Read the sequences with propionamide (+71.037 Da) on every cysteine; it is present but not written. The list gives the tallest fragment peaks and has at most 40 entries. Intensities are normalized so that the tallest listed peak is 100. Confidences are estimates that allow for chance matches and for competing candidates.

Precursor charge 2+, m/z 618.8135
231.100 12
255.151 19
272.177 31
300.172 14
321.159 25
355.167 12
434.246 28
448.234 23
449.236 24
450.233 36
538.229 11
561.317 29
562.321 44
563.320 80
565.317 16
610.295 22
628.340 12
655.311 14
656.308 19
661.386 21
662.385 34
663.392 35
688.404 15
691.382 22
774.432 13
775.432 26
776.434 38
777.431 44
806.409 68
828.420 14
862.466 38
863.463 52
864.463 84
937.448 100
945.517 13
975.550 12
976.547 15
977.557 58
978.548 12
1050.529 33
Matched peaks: 321.159 y_2 +CK, 434.246 y_3 +L, 691.382 y_6 +GTV, 806.409 y_7 +D, 937.448 y_8 +M, 1050.529 y_9 +L, 300.172 b_2 +WL, 272.177 a_2, 610.295 precursor-NH3++
Best match: WLMDGTVLCK, probability 0.99
Calculated mass: 1235.6043 Da
Precursor mass error: +6.6 ppm
Intensity explained: 28%
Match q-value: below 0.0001
Organism: Homo sapiens
Observed mass: 1235.612 Da
Residues the ladder does not order: G5-V7, C9-K10

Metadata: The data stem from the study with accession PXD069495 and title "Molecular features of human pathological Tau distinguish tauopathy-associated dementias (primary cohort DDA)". Species of origin: Homo sapiens. Conditions of this sample: material: cerebral cortex; clinical group: chronic traumatic encephalopathy; extract: sarkosyl-insoluble fraction. The digest was prepared with trypsin. The mass spectrometer used for acquisition was timsTOF Pro.